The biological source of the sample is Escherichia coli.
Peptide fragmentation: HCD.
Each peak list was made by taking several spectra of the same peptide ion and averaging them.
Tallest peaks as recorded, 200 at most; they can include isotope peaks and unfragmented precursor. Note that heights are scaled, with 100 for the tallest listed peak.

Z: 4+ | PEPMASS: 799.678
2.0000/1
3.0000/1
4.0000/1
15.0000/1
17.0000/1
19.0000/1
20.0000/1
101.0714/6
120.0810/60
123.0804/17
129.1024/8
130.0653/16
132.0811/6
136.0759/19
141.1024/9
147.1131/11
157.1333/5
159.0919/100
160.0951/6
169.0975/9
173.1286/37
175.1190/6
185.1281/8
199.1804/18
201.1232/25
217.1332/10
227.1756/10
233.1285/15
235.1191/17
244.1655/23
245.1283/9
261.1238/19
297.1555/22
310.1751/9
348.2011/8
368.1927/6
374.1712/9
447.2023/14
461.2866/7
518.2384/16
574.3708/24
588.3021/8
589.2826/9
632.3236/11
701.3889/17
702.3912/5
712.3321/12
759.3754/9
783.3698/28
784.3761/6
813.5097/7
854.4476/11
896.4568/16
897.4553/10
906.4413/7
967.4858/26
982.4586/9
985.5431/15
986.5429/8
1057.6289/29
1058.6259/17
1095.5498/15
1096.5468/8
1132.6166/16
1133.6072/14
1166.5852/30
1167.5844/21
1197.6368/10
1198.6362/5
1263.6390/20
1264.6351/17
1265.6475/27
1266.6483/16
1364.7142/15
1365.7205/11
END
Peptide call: TVVETEHWLAVVPYWAAWPFETLLLPK
Assignment confidence: 0.90
Other possibilities: none in contention
Modified residues: none
Elemental formula: C158H227N33O38
Calculated monoisotopic mass: 3194.6845 Da
Matched intensity: 62%
Bond coverage: 10 of 26
From protein: Galactose-1-phosphate uridylyltransferase (galT, P09148)
Organism: Escherichia coli
Order not fixed by the main ion series: T1-V2, V3-W8, P13-W18, P19-F20, E21-L25
Peak assignments:
ion	m/z
imm W	159.09
imm F	120.08
a2	173.13
b10	1166.59
y9	1057.63
b11	1265.65
b2	201.12
y2	244.17
b10 iso1	1167.58
internal PY	261.12
imm Y	136.08
internal LL-CO	199.18
internal PFETLL	701.39
y9 iso1	1058.63
b11 iso1	1266.65
internal PYWA	518.24
internal PY-CO	233.13
b12	1364.71
b9	1095.55
internal PYW	447.20
y1	147.11
b12 iso1	1365.72
internal PF-CO	217.13
internal LL	227.18
internal PYWAA	589.28
internal PF	245.13
b8	982.46
internal PFE	374.17
internal LA	185.13
b9 iso1	1096.55
y1-H2O	129.10
internal PFETL	588.30
y7	813.51
imm W iso1	160.10
internal PFETLL iso1	702.39
internal LA-CO	157.13